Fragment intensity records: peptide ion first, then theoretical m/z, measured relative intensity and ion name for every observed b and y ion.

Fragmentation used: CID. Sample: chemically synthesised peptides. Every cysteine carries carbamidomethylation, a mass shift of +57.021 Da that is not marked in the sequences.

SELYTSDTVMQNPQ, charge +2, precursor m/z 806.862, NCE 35
244.129	12	y2
330.166	6	b3
358.172	29	y3
486.231	13	y4
493.229	9	b4
594.277	9	b5
617.271	100	y5
681.309	8	b6
716.340	17	y6
796.336	5	b7
817.387	5	y7
897.384	11	b8
932.414	10	y8
996.452	72	b9
1019.446	19	y9
1120.494	28	y10
1127.493	19	b10
1255.551	50	b11
1283.557	7	y11
1369.594	26	b12
1466.647	2	b13

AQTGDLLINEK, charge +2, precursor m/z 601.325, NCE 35
200.103	13	b2
276.155	2	y2
301.151	8	b3
390.198	29	y3
473.199	4	b5
501.777	6	y9++
503.282	23	y4
565.806	5	y10++
586.283	6	b6
616.366	17	y5
699.367	10	b7
729.451	11	y6
812.451	17	b8
844.477	7	y7
901.499	39	y8
926.494	3	b9
1002.547	100	y9
1055.537	3	b10

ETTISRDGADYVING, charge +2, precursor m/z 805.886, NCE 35
303.166	17	y3
332.145	1	b3
402.235	10	y4
430.709	3	b8++
445.229	5	b4
466.228	1	b9++
523.741	2	b10++
532.261	2	b5
540.259	4	y10++
565.298	13	y5
583.775	5	y11++
605.273	21	b11++
640.318	3	y12++
654.807	74	b12++
680.325	7	y6
688.362	17	b6
690.841	6	y13++
711.349	68	b13++
741.365	29	y14++
751.362	12	y7
768.370	88	b14++
860.411	5	b8
923.411	5	y9
931.448	16	b9
1046.475	22	b10
1079.512	5	y10
1166.544	13	y11
1209.538	45	b11
1279.628	3	y12
1308.607	100	b12
1380.675	1	y13
1421.691	50	b13

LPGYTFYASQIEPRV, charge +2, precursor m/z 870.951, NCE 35
268.166	1	b3
274.187	1	y2
371.240	100	y3
431.229	7	b4
500.283	31	y4
532.277	5	b5
613.367	25	y5
679.345	10	b6
737.372	1	y12++
741.425	21	y6
765.883	3	y13++
812.412	8	b14++
814.409	86	y14++
828.457	70	y7
842.408	10	b7
899.495	73	y8
913.445	12	b8
1000.477	2	b9
1062.558	74	y9
1128.536	19	b10
1209.626	52	y10
1241.620	20	b11
1310.674	62	y11
1370.663	36	b12
1473.737	5	y12
1530.759	16	y13

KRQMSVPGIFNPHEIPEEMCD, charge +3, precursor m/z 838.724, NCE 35
294.075	8	y2
425.116	5	y3
499.284	4	b9++
544.302	2	b4
554.159	2	y4
572.818	3	b10++
628.750	2	y10++
629.840	13	b11++
631.334	2	b5
678.366	2	b12++
730.403	17	b6
746.896	18	b13++
759.305	2	y12++
780.254	41	y6
811.417	20	b14++
815.847	1	y13++
827.456	1	b7
867.959	100	b15++
884.477	2	b8
893.338	27	y7
916.485	2	b16++
981.007	14	b17++
997.561	2	b9
1022.381	1	y8
1045.528	44	b18++
1111.048	91	b19++
1144.630	1	b10
1159.439	1	y9
1193.535	2	y20++
1256.492	6	y10
1258.672	2	b11
1370.535	2	y11
1517.604	2	y12

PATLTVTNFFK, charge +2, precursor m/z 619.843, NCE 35
270.145	20	b3
294.181	7	y2
383.229	14	b4
441.250	6	y3
484.277	14	b5
485.274	4	y8++
535.798	4	y9++
555.293	20	y4
571.316	7	y10++
583.345	11	b6
656.340	47	y5
684.393	5	b7
755.409	55	y6
798.436	3	b8
856.456	100	y7
945.504	4	b9
969.540	25	y8
1070.588	56	y9
1092.572	3	b10
1141.625	10	y10

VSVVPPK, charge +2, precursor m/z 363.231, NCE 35
147.113	1	y1
187.108	41	b2
244.166	2	y2
270.181	5	y5++
286.176	19	b3
313.697	2	y6++
341.218	67	y3
385.245	24	b4
440.287	40	y4
539.355	100	y5
579.350	2	b6
626.387	32	y6

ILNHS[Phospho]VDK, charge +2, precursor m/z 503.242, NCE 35
147.113	15	y1
227.175	44	b2
239.642	5	b4++
262.140	34	y2
264.607	4	y4++
323.141	16	b5++
333.136	12	y5++
341.218	95	b3
361.208	30	y3
372.676	11	b6++
390.158	92	y6++
430.189	39	b7++
446.700	100	y7++
478.277	58	b4
528.207	27	y4
645.276	23	b5
665.265	23	y5
744.344	27	b6
779.308	98	y6
859.371	60	b7
892.392	13	y7

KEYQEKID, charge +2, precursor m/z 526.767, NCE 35
247.129	19	y2
258.145	6	b2
375.224	7	y3
403.706	7	b6++
421.208	6	b3
460.248	100	b7++
462.719	1	y7++
504.266	17	y4
549.267	7	b4
632.325	6	y5
678.309	14	b5
795.388	25	y6
806.404	51	b6
919.488	1	b7
924.431	25	y7

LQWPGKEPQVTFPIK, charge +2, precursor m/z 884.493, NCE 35
357.250	13	y3
428.229	11	b3
504.318	6	y4
525.282	1	b4
532.780	3	b9++
593.845	4	y10++
605.366	6	y5
622.356	4	y11++
670.882	34	y12++
704.434	4	y6
706.372	2	b12++
710.398	1	b6
754.898	16	b13++
763.922	100	y13++
811.440	3	b14++
827.951	3	y14++
839.441	9	b7
929.545	36	y8
1058.588	18	y9
1163.621	5	b10
1186.683	4	y10
1243.704	8	y11
1264.668	3	b11
1340.757	90	y12
1411.737	13	b12
1526.837	8	y13
1621.874	1	b14

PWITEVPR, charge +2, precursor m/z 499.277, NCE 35
272.172	9	y2
284.139	66	b2
371.240	15	y3
397.223	21	b3
450.751	3	y7++
601.330	58	y5
627.314	6	b5
714.414	100	y6
726.382	5	b6
900.494	10	y7

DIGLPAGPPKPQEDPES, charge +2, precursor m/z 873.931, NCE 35
286.140	7	b3
332.145	12	y3
399.224	7	b4
447.172	3	y4
567.314	5	b6
590.778	2	y11++
624.335	9	b7
674.823	100	y13++
708.362	1	b14++
731.365	5	y14++
756.888	1	b15++
759.875	19	y15++
801.326	9	y7
816.417	3	y16++
821.410	18	b16++
946.536	4	b10
1026.474	2	y9
1123.527	23	y10
1171.647	3	b12
1180.548	15	y11
1251.585	2	y12
1300.690	5	b13
1348.638	45	y13
1415.717	22	b14

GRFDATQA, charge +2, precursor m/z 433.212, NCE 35
218.114	8	y2
319.161	4	y3
324.659	7	b6++
388.688	100	b7++
390.198	3	y4
476.225	2	b4
547.262	8	b5
648.310	21	b6
652.294	1	y6
776.369	5	b7